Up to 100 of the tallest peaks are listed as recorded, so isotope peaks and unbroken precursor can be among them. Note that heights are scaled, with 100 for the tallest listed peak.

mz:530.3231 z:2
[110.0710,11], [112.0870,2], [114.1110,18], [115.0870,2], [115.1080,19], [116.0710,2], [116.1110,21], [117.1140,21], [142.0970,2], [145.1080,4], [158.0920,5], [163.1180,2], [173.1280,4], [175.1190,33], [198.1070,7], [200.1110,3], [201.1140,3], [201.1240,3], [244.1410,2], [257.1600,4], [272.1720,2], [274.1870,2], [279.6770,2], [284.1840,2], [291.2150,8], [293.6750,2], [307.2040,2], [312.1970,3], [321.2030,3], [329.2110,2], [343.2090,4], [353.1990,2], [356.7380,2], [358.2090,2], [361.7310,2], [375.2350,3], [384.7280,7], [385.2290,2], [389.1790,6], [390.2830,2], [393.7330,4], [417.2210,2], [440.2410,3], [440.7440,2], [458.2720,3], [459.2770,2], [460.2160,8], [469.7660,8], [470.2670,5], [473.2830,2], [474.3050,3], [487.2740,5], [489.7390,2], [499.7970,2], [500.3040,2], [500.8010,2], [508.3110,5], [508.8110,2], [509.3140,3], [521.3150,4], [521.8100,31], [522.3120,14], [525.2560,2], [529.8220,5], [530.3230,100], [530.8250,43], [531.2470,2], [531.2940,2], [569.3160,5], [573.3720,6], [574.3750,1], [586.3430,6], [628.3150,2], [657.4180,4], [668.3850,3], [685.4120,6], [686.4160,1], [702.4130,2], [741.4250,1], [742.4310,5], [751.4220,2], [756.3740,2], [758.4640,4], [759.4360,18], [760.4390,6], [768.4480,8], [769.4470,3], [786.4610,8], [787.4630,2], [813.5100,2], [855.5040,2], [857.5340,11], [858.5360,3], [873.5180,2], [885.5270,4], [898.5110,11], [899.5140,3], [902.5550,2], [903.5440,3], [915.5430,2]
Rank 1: [+144.1021]-RGEVVTVR (almost certain, 99%)
Mods: an iTRAQ 4-plex tag on the N-terminus | Theoretical neutral mass: 1058.6318 Da | Matched intensity: 73% | Cleavages seen: 7 of 7 | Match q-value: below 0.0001 | From protein: Golgi resident protein GCP60 (Acbd3, Q8BMP6) | Stretches of unproven order: none
Marked peaks: 112.0870 imm. R-NH3, 114.1110 reporter, 115.1080 reporter, 116.1110 reporter, 117.1140 reporter, 145.1080 cleaved tag, 158.0920 y1-NH3, 173.1280 VT-CO internal, 175.1190 y1, 201.1240 VT internal, 257.1600 y2-NH3, 274.1870 y2, 293.6750 b4++, 343.2090 b5++, 358.2090 y3-NH3, 375.2350 y3, 384.7280 b6-H2O++, 385.2290 b6-H2O++ iso1, 393.7330 b6++, 474.3050 y4, 487.2740 b3, 521.3150 precursor-H2O++, 521.8100 precursor-NH3++, 522.3120 precursor-NH3++ iso1, 530.3230 precursor++, 530.8250 precursor++ iso1, 569.3160 b4-NH3, 573.3720 y5, 574.3750 y5 iso1, 586.3430 b4, 657.4180 a5, 668.3850 b5-NH3, 685.4120 b5, 686.4160 b5 iso1, 702.4130 y6, 741.4250 y7-H2O, 758.4640 a6, 759.4360 y7, 760.4390 y7 iso1, 768.4480 b6-H2O, 769.4470 b6-H2O iso1, 786.4610 b6, 787.4630 b6 iso1, 857.5340 a7, 858.5360 a7 iso1, 885.5270 b7

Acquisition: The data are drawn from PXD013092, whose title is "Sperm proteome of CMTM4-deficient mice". The sample was sourced from Mus musculus. Protein cleavage by trypsin. MS instrument: Q Exactive.